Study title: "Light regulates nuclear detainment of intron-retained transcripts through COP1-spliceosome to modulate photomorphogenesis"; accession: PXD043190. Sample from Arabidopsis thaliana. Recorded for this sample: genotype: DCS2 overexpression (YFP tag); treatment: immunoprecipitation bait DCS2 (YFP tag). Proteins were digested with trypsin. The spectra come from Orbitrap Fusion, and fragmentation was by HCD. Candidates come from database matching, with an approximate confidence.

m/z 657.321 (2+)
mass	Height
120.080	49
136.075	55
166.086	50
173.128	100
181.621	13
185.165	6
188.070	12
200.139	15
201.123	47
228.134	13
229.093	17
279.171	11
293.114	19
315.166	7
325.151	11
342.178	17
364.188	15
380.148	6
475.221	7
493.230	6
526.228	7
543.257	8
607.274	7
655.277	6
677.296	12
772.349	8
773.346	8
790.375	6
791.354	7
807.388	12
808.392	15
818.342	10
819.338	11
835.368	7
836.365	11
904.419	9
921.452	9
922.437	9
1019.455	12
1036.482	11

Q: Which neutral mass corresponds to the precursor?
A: It is 1312.627 Da, since (m/z − 1.00728) × 2 gives that value.

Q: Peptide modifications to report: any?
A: Modifications to report: none.

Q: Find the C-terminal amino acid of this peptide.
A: Phenylalanine, F.

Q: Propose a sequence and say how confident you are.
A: SLYESNLNNLF - firm, 99%

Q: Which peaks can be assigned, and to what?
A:
* 173.128 = a2
* 136.075 = Y immonium
* 166.086 = y1
* 120.080 = F immonium
* 201.123 = b2
* 293.114 = int YE
* 229.093 = int NN
* 342.178 = int NLN
* 200.139 = int NL-28
* 364.188 = b3
* 228.134 = int NL
* 807.388 = b7
* 279.171 = y2
* 315.166 = int SNL
* 475.221 = b4-18
* 380.148 = int YES
* 493.230 = b4

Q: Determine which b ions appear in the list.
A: b2, b3, b4 and b7.